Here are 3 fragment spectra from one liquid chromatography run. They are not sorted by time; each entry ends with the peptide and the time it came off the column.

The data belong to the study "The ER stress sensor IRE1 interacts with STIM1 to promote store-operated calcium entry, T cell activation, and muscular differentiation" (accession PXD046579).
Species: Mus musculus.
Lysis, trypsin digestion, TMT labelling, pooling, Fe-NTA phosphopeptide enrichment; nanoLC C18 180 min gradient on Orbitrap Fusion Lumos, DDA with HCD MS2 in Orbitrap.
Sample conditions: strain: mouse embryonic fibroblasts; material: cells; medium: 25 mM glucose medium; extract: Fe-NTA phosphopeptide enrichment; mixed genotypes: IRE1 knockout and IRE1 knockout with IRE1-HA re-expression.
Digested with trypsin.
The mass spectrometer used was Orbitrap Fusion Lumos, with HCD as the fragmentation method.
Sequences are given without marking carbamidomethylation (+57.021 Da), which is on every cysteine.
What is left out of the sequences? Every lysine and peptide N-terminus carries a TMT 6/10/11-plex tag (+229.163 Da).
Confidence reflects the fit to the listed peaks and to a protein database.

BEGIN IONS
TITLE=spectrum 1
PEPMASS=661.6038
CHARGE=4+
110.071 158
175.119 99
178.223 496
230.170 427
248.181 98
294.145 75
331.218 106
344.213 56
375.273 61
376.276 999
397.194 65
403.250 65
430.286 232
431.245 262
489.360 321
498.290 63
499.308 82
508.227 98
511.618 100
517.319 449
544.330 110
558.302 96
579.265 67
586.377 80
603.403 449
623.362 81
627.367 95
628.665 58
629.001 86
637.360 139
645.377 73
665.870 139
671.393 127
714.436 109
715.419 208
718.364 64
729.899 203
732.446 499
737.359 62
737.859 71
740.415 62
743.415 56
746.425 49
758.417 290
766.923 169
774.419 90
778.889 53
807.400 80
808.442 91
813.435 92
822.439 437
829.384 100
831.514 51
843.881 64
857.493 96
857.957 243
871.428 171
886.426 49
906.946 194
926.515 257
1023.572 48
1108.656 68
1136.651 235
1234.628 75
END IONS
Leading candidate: TVSPGSVS[Phospho]PIHGQGQAVENLK - 98%
Assigned peaks:
m/z 110.071: imm. H
m/z 230.170: cleaved tag
m/z 331.218: b1+
m/z 376.276: y1+
m/z 430.286: b2+
m/z 489.360: y2+
m/z 499.308: b3-H2O+
m/z 517.319: b3+
m/z 586.377: y3-NH3+
m/z 603.403: y3+
m/z 637.360: b11-H3PO4++
m/z 665.870: b12-H3PO4++
m/z 671.393: b5+
m/z 714.436: y4-H2O+
m/z 715.419: y4-NH3+
m/z 729.899: b13-H3PO4++
m/z 732.446: y4+
m/z 740.415: b6-H2O+
m/z 778.889: b13++
m/z 807.400: b14++
m/z 822.439: b15-H3PO4++
m/z 831.514: y5+
m/z 857.493: b7+
m/z 857.957: b16-H3PO4++
m/z 871.428: b15++
m/z 906.946: b16++
m/z 926.515: b8-H3PO4+
m/z 1023.572: b9-H3PO4+
m/z 1136.651: b10-H3PO4+
m/z 1234.628: b10+
Retention time: 131.5 min

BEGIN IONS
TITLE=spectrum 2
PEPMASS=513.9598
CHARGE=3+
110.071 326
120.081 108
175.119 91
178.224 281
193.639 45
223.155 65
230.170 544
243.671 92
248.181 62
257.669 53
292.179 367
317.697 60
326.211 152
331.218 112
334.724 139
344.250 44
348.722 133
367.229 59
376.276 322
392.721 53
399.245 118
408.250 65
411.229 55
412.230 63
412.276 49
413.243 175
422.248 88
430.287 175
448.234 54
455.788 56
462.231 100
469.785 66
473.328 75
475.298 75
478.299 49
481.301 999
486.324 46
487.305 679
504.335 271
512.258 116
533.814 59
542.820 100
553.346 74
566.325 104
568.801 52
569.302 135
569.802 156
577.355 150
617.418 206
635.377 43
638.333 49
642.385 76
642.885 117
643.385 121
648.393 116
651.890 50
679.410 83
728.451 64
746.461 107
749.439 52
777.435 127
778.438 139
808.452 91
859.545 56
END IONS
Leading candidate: RQS[Phospho]LELQK - 99%
Assigned peaks:
m/z 193.639: b1++
m/z 230.170: cleaved tag
m/z 257.669: b2++
m/z 292.179: b3-H3PO4++
m/z 348.722: b4-H3PO4++
m/z 376.276: y1+
m/z 413.243: b5-H3PO4++
m/z 462.231: b5++
m/z 469.785: b6-H3PO4++
m/z 481.301: p-H3PO4+++
m/z 486.324: y2-H2O+
m/z 487.305: y2-NH3+
m/z 504.335: y2+
m/z 533.814: b7-H3PO4++
m/z 568.801: y7-H2O++
m/z 617.418: y3+
m/z 728.451: y4-H2O+
m/z 746.461: y4+
m/z 859.545: y5+
Retention time: 91.1 min

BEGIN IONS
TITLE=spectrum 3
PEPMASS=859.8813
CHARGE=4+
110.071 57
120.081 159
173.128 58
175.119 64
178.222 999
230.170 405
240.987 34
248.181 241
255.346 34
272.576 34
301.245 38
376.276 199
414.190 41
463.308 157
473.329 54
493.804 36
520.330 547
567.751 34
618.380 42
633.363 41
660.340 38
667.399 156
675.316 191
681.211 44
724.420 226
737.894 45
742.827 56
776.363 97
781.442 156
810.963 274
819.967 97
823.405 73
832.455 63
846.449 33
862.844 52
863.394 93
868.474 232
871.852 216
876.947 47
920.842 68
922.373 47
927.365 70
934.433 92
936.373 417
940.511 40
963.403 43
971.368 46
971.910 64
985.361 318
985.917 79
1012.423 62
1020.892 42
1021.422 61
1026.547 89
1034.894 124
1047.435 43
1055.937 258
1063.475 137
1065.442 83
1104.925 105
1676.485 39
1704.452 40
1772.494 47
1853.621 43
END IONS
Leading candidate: DSQDTSAEQS[Phospho]DHDDEVASLASASGGFGSK - 99%
Assigned peaks:
m/z 110.071: imm. H
m/z 120.081: imm. F
m/z 230.170: cleaved tag
m/z 376.276: y1+
m/z 463.308: y2+
m/z 520.330: y3+
m/z 667.399: y4+
m/z 675.316: b4+
m/z 724.420: y5+
m/z 776.363: b5+
m/z 781.442: y6+
m/z 863.394: b6+
m/z 868.474: y7+
m/z 871.852: b14-H3PO4++
m/z 920.842: b14++
m/z 934.433: b7+
m/z 936.373: b15-H3PO4++
m/z 985.361: b15++
m/z 1021.422: b17-H3PO4++
m/z 1026.547: y9+
m/z 1034.894: b16++
m/z 1063.475: b8+
m/z 1104.925: b18-H2O++
Retention time: 144.9 min